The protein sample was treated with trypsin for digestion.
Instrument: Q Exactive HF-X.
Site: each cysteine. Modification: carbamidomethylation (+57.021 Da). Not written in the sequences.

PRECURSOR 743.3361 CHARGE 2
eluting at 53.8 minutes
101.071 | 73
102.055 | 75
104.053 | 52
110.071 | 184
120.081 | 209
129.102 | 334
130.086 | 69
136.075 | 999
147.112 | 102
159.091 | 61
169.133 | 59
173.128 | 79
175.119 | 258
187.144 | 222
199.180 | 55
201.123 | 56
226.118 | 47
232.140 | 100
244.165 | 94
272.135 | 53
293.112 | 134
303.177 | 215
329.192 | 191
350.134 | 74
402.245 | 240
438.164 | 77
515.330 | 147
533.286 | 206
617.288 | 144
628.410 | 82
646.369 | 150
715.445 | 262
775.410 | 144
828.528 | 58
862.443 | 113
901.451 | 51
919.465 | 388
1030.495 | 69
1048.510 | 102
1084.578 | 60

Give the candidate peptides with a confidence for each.
1) [-17.0265]-QYYEGSEIMVAGR: 0.99

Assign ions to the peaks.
[(136.075, "immonium Y"), (919.465, "y9"), (175.119, "y1"), (402.245, "y4"), (303.177, "y3"), (533.286, "y5"), (646.369, "y6"), (775.410, "y7"), (293.112, "int YE"), (862.443, "y8"), (1048.510, "y10"), (232.140, "y2"), (438.164, "b3"), (102.055, "immonium E"), (350.134, "int YEG"), (101.071, "immonium Q"), (1030.495, "y10-H2O"), (104.053, "immonium M"), (901.451, "y9-H2O")]

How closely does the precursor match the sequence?
Calculated m/z 743.3376 implies an error of -2.0 ppm.

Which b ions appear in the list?
b3.

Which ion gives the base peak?
Peak at m/z 136.075, assigned immonium Y: the immonium ion of tyrosine.